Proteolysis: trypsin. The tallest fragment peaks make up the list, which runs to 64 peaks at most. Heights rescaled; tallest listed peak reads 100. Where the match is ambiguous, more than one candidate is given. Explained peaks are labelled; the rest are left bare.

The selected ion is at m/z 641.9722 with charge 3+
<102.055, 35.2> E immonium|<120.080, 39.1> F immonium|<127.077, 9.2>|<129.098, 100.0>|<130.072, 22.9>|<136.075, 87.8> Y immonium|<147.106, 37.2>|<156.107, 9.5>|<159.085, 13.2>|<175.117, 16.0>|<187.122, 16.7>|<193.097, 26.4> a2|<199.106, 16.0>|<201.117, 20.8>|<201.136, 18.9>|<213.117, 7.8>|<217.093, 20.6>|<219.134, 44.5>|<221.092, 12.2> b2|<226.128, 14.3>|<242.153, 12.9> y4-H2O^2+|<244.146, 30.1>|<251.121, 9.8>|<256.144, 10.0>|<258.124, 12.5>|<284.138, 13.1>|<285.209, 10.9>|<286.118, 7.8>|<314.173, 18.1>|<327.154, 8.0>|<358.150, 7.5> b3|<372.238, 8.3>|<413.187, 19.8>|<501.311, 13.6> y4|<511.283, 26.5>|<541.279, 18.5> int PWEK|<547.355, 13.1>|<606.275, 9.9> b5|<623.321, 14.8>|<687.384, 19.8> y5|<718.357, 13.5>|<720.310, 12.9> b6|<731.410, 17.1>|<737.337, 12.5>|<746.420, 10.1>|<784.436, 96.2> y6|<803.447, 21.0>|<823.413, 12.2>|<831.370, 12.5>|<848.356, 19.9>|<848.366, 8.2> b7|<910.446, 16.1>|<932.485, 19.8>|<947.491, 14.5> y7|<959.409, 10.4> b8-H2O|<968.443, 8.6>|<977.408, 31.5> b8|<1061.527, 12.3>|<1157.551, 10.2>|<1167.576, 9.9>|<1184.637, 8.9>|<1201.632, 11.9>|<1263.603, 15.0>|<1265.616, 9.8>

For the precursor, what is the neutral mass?
First m/z − 1.00728, then × 3: 1922.895 Da.

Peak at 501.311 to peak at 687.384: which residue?
The difference is 186.073, which corresponds to tryptophan (W), residue mass 186.079.

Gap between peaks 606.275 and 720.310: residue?
The two peaks differ by 114.035; this matches asparagine (N), residue mass 114.043.

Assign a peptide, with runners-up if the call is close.
YGHFTNQEYPWEKPK
Estimated probability: 99%
Runners-up: n/a

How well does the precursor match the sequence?
Computed m/z 641.9723, giving -0.2 ppm error.

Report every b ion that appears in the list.
b2, b3, b5, b6, b7 and b8.